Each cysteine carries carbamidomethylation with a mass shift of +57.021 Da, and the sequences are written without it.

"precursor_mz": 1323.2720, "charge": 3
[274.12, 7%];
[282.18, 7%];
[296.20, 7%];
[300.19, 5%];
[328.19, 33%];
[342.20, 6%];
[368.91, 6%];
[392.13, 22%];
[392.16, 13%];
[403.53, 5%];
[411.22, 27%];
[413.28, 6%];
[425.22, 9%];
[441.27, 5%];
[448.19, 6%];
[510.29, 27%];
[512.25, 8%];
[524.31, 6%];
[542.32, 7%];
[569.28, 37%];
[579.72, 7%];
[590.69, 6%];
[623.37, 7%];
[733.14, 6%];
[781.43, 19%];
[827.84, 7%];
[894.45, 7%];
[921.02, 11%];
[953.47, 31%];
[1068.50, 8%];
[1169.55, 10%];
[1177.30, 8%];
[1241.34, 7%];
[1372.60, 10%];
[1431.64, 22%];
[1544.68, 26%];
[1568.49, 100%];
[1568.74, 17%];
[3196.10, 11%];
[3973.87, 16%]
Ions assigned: 425.22 is y3 +FMK | 512.25 is y4 +S | 569.28 is y5 +G | 781.43 is y7 +LV | 953.47 is y9 +GD | 1068.50 is y10 +D | 1169.55 is y11 +T | 1544.68 is y15 | 328.19 is b3 +VEV | 441.27 is b4 +I | 510.29 is b5-H2O | 623.37 is b6-H2O | 300.19 is a3 | 413.28 is a4 | 342.20 is internal EVI
Putative peptide: VEVISLIDEYGVNKCDTNTSWNSSSTDGDLVGSFMK (prob. 90%)
Molecular formula: C169H263N43O63S2; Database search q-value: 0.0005; From protein: Aha1_N domain-containing protein (G4V7D8); Position in protein: 106-141; Taxon: Schistosoma mansoni; Residues whose order the peaks leave open: V1-V3, S5-W21, N22-S25, G28-D29, L30-V31, F34-K36

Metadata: The specimen is from Schistosoma mansoni. Experimental condition: material: esophageal fragment; time: adult, 45 days after mouse infection. The protease here was trypsin.